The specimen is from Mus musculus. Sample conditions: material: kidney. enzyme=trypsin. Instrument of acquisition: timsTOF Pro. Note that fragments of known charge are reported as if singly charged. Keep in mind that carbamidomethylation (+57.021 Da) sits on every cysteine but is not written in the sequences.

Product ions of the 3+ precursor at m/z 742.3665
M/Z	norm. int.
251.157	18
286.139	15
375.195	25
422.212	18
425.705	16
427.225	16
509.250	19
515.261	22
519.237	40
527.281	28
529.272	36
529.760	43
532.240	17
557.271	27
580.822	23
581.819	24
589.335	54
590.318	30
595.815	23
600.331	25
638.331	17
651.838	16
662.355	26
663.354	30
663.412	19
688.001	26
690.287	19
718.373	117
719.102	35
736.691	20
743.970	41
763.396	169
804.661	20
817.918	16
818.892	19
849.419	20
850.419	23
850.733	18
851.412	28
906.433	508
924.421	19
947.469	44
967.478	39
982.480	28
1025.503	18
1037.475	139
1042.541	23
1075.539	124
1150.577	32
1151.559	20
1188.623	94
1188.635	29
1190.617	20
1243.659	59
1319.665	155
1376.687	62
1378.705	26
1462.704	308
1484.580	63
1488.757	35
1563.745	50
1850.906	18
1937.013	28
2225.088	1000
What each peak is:
y3 +EAR: 375.195
y4 +K(hib): 589.335
y5 +E: 718.373
y6 +M: 849.419
y7 +G: 906.433
y8 +M: 1037.475
y8++: 519.237
y9 +L: 1150.577
y12 +PSQ: 1462.704
y13 +T: 1563.745
y16++ +EQL: 967.478
b5: 662.355
b6 +T: 763.396
b8 +PS: 947.469
b9 +Q: 1075.539
b10 +L: 1188.623
b11 +M: 1319.665
b12 +G: 1376.687
b14++ +ME: 818.892
b15 +K(hib): 1850.906
b4-NH3: 532.240
b7-NH3++: 422.212
b9-H2O++: 529.272
b9-NH3++: 529.760
precursor-NH3+++: 736.691
precursor: 2225.088
TPS internal: 286.139
PSQLM internal: 557.271
Suggested sequence: YKEQLTPSQLMGMEK(hib)EAR [very likely, 90%]
Calculated mass: 2224.0868 Da; Precursor mass error: -4.1 ppm; Backbone bonds with an ion: 11 of 17; Protein: Transcription factor A, mitochondrial (Tfam, P40630); Order taken from the database: Y1-K2, E3-L5, P7-S8, E16-R18